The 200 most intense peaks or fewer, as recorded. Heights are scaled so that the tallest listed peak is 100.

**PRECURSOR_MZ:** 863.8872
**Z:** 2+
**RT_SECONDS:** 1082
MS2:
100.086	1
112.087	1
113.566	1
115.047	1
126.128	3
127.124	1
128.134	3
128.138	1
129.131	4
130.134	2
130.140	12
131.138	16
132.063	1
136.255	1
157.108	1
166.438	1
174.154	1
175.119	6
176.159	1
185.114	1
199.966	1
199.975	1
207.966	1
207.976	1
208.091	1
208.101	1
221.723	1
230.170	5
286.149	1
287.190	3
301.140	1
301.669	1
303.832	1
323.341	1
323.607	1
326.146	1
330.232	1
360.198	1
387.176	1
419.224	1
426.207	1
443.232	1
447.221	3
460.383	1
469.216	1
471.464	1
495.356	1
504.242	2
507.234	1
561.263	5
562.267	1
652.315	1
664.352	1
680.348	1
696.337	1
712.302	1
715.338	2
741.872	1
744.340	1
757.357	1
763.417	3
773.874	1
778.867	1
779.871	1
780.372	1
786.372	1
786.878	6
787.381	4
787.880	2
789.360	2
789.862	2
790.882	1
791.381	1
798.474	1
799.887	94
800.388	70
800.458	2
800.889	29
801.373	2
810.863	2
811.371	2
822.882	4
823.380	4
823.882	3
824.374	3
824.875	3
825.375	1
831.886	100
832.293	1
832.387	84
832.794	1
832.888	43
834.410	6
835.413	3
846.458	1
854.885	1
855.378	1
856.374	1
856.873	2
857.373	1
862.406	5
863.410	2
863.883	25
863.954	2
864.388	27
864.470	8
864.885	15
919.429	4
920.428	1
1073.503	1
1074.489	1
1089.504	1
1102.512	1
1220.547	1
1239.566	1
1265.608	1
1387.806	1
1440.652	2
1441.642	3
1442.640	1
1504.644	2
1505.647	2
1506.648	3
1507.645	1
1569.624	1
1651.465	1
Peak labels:
- immonium R-NH3, 112.087
- reporter ion, 126.128
- reporter ion, 127.124
- reporter ion, 128.134
- reporter ion, 128.138
- reporter ion, 129.131
- reporter ion, 130.134
- reporter ion, 130.140
- reporter ion, 131.138
- y1-H2O, 157.108
- y1, 175.119
- intact tag, 230.170
- y2-NH3, 286.149
- b1, 287.190
- y3, 360.198
- a2, 419.224
- y4-CH4SO, 443.232
- b2, 447.221
- b3, 504.242
- y4, 507.234
- b4, 561.263
- b4 isotope, 562.267
- b6, 715.338
- y7-CH4SO, 744.340
- parent-CH4SO^2+, 831.886
- parent-CH4SO^2+ isotope, 832.387
- parent-CH4SO^2+ 2nd isotope, 832.888
- parent-H2O^2+, 854.885
- parent-NH3^2+, 855.378
- parent^2+, 863.883
- parent^2+ isotope, 864.388
- parent^2+ 2nd isotope, 864.885
- b8, 919.429
- b8 isotope, 920.428
- b10, 1073.503
- y11-CH4SO, 1102.512
Hits:
  (tmt)-GC(cam)GGPGFGPGM(ox)M(ox)GQR: 90%
PTMs: a TMT 6/10/11-plex tag on the N-terminus, carbamidomethylation on C2, oxidation on M11 and oxidation on M12; Formula: C67[13C]4H112N21[15N]O22S3; Calculated monoisotopic mass: 1725.7588 Da; Precursor mass error: +0.6 ppm; Matched intensity: 54%; Cleavages seen: 10 of 14; Measured neutral mass: 1725.760 Da; Residues the ladder does not order: P5-G6, F7-G8, P9-G10, G13-Q14

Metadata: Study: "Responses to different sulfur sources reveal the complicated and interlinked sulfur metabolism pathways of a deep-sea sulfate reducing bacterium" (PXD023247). Sample origin: Oceanidesulfovibrio marinus. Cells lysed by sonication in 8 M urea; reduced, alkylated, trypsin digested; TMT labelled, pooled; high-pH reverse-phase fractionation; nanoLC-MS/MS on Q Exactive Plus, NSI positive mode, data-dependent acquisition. The enzyme used for digestion was trypsin. For these measurements the instrument was Q Exactive Plus and fragmentation was done by HCD.